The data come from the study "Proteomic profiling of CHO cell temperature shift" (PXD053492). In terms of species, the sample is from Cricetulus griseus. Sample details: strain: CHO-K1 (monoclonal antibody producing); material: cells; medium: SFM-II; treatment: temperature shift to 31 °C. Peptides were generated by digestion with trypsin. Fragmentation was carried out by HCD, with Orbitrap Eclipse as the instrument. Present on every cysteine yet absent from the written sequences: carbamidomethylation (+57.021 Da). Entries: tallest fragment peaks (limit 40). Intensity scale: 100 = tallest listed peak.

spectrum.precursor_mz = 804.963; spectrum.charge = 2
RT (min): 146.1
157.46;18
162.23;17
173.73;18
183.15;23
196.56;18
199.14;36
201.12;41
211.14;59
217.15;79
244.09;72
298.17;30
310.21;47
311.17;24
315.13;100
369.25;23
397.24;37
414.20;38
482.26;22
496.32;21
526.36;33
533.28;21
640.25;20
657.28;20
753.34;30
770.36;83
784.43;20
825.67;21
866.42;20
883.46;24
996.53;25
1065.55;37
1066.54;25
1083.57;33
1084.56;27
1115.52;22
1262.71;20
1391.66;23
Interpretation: DQAVENILLSPLVVV (almost certain, 99%)
Modifications: none | Monoisotopic mass: 1607.9134 Da | Intensity explained: 74% | Protein: Serpin H1 (A0A8C2N2D8) | Residues: 60-74 | Species: Cricetulus griseus | Measured neutral mass: 1607.911 Da | Order not shown by the fragments: D1-Q2, E5-N6, P11-V13
Peak annotations:
157.46;18 <n/a>
162.23;17 <n/a>
173.73;18 <n/a>
183.15;23 <int(PL-CO)>
196.56;18 <n/a>
199.14;36 <y2-H2O>
201.12;41 <int(LS)>
211.14;59 <int(PL)>
217.15;79 <y2>
244.09;72 <b2>
298.17;30 <int(LSP)>
310.21;47 <int(PLV)>
311.17;24 <n/a>
315.13;100 <b3>
369.25;23 <n/a>
397.24;37 <int(SPLV)>
414.20;38 <b4>
482.26;22 <n/a>
496.32;21 <n/a>
526.36;33 <y5>
533.28;21 <n/a>
640.25;20 <b6-NH3>
657.28;20 <b6>
753.34;30 <b7-NH3>
770.36;83 <b7>
784.43;20 <n/a>
825.67;21 <n/a>
866.42;20 <b8-NH3>
883.46;24 <b8>
996.53;25 <b9>
1065.55;37 <b10-H2O>
1066.54;25 <b10-NH3>
1083.57;33 <b10>
1084.56;27 <n/a>
1115.52;22 <n/a>
1262.71;20 <n/a>
1391.66;23 <n/a>